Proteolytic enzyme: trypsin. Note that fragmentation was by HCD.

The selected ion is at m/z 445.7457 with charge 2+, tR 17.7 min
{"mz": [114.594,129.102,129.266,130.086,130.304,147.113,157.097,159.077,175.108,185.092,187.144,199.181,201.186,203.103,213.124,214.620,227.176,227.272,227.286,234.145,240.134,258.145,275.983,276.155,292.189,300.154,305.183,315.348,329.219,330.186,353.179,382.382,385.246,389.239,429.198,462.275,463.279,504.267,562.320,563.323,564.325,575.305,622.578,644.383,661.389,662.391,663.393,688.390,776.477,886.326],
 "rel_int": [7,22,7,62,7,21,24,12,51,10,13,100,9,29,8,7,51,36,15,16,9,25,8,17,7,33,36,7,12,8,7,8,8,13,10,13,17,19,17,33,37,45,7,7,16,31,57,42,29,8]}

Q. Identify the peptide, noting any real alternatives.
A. {"TTIADIEK": "99%"}

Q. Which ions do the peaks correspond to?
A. y1-18 = 129.10, y1-17 = 130.09, y1 = 147.11, a2 = 175.11, b2-18 = 185.09, b2 = 203.10, y2-18 = 258.15, y2 = 276.16, internal IAD = 300.15, y3 = 389.24, internal ADIE = 429.20, y4 = 504.27, y5 = 575.31, y6 = 688.39

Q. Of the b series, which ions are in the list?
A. b2.

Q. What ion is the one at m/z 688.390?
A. At m/z 688.390: y6, corresponding to the last 6 residues (IADIEK), charge 1+.